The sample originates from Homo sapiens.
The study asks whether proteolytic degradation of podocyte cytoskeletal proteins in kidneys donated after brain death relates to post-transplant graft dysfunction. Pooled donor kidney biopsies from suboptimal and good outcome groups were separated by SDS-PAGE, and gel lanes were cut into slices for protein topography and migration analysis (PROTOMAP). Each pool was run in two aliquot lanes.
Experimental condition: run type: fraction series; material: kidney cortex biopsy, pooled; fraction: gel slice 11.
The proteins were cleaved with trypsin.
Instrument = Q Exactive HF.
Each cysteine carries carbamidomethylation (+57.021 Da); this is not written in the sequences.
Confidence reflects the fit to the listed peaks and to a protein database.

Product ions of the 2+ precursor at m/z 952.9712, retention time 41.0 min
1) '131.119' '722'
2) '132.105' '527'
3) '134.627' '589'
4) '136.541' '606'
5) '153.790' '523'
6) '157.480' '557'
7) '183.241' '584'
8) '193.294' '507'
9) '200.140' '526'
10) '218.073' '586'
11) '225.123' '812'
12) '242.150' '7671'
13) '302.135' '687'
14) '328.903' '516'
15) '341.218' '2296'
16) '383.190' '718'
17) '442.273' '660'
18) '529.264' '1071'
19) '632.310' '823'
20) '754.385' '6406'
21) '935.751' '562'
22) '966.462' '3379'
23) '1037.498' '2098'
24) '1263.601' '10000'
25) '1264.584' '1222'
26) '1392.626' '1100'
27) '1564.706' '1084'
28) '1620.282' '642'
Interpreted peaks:
| m/z | ion |
|---|---|
| 529.264 | y_5+ |
| 754.385 | y_8+ |
| 966.462 | y_10+ |
| 1037.498 | y_11+ |
| 1263.601 | y_13+ |
| 632.310 | y_13++ |
| 1392.626 | y_14+ |
| 1564.706 | y_16+ |
| 242.150 | b_2+ |
| 341.218 | b_3+ |
| 442.273 | b_4+ |
| 225.123 | b_2-NH3+ |
| 302.135 | TAE internal |
Candidates:
1) IQVTAEPEAPDGPAGPEAR (99%)
Monoisotopic mass: 1903.9276 Da
Intensity explained: 80%
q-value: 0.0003
Protein match: Ankyrin repeat domain-containing protein SOWAHC (SOWAHC, Q53LP3)
Location: 97-115
Organism: Homo sapiens
Neutral mass: 1903.928 Da
Stretches of unproven order: I1-Q2, P7-E8, P10-D11, G12-A14, G15-R19